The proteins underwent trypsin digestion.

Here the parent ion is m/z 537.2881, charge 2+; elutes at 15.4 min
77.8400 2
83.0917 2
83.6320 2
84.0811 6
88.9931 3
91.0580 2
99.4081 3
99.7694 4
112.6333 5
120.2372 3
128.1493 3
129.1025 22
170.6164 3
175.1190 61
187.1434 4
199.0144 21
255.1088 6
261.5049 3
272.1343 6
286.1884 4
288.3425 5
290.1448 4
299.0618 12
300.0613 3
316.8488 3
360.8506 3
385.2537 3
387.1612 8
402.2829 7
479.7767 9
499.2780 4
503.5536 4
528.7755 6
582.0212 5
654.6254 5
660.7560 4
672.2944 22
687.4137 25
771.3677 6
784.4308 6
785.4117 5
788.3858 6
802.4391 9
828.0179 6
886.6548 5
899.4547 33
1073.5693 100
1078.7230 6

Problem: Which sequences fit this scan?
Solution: DRDGVEVKR
Chance of being right: 0.99

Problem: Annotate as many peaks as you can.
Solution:
84.0811,K-NH3 immonium
175.1190,y1
255.1088,b2-NH3
272.1343,b2
286.1884,y2-NH3
385.2537,y3-NH3
387.1612,b3
402.2829,y3
479.7767,y8++
528.7755,parent-NH3++
672.2944,b6
687.4137,y6
771.3677,b7
784.4308,y7-H2O
785.4117,y7-NH3
802.4391,y7
899.4547,b8
1073.5693,parent

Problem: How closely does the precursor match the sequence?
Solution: Theoretical m/z 537.2885; mass error -0.8 ppm.